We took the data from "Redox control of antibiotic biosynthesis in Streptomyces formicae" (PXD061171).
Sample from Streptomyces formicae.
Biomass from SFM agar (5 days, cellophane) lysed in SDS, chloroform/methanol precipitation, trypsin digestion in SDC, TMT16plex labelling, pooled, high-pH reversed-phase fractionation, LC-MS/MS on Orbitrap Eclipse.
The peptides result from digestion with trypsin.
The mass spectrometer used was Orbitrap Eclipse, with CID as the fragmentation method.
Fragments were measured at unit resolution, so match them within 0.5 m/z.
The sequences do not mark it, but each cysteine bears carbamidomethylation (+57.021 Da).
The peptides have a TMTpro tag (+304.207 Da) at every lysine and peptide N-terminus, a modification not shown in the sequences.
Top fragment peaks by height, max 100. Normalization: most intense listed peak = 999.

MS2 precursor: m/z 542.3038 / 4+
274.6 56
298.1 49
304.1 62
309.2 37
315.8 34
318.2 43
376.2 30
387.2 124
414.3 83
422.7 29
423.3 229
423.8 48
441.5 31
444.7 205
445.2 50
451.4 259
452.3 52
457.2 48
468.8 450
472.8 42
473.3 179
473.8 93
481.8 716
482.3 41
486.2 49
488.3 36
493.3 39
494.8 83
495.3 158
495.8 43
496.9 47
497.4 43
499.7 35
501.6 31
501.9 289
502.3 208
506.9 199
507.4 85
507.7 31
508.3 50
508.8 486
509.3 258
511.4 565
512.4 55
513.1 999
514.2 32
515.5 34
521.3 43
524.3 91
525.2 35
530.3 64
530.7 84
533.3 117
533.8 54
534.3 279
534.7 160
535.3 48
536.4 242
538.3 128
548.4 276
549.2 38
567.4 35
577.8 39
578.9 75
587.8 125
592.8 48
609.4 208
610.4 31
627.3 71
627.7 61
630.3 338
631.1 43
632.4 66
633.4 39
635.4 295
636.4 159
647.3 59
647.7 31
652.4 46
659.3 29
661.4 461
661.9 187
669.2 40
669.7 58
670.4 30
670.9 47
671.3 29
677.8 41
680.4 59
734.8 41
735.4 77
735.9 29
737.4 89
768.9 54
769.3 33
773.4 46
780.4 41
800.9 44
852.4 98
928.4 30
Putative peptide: TSHPWVGDHPLSPK
How sure: confident, 99%
Mods: only the fixed ones
Calculated monoisotopic mass: 2165.1879 Da
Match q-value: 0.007
Species: Streptomyces formicae
Measured neutral mass: 2165.186 Da
Ions assigned:
423.3	y5^2
451.4	y1
452.3	y1+i
473.8	b10^3
493.3	b2
506.9	b6^2
511.4	b11^3
513.1	y11^3
548.4	y2
549.2	y2+i
587.8	y13^3
630.3	b3
635.4	y3
636.4	y3+i
661.4	b9^2